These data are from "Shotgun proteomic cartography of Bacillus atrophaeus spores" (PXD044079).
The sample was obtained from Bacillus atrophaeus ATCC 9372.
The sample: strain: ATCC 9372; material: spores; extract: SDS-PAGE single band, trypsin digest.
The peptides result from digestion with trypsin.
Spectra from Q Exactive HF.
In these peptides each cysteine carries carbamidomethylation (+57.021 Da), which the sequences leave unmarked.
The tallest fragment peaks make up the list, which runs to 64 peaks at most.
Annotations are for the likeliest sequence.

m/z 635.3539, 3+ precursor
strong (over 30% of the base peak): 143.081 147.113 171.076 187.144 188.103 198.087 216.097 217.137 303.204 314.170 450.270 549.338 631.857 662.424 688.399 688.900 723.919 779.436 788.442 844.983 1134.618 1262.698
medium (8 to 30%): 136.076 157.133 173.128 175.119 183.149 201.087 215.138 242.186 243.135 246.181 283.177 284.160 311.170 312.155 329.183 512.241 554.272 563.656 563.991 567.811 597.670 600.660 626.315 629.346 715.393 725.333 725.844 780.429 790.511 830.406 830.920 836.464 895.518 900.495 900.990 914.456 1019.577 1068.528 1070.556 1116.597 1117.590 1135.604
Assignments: 147.11: y1+ +K; 246.18: y2+ +V; 303.20: y3+ +G; 450.27: y4+ +F; 549.34: y5+ +V; 662.42: y6+ +I; 790.51: y7+ +K; 1019.58: y9+ +ND; 1134.62: y10+ +D; 567.81: y10++; 1262.70: y11+ +K; 631.86: y11++; 688.40: y12++ +I; 723.92: y13++ +A; 788.44: y14++ +E; 844.98: y15++ +L; 563.66: y15+++; 895.52: y16++ +T; 216.10: b2+ +NT; 329.18: b3+ +L; 1116.60: y10-H2O+; 1117.59: y10-NH3+; 779.44: y14-H2O++; 836.46: y15-NH3++; 198.09: b2-H2O+; 311.17: b3-H2O+; 312.16: b3-NH3+; 512.24: b5-NH3+; 188.10: a2+; 629.35: p-H2O+++; 187.14: int TL-CO; 201.09: int EA; 215.14: int TL; 242.19: int IK; 243.14: int LE; 314.17: int LEA; 563.99: y15+++ 13C; 688.90: y12++ 13C
Ranking:
  NTLEAIKDNDKIVFGVK [99%]
Mods: none | Molecular formula: C85H142N22O27 | Mass error: -0.8 ppm | Backbone bonds with an ion: 15 of 16 | Measured neutral mass: 1903.040 Da | Residues the ladder does not order: N9-D10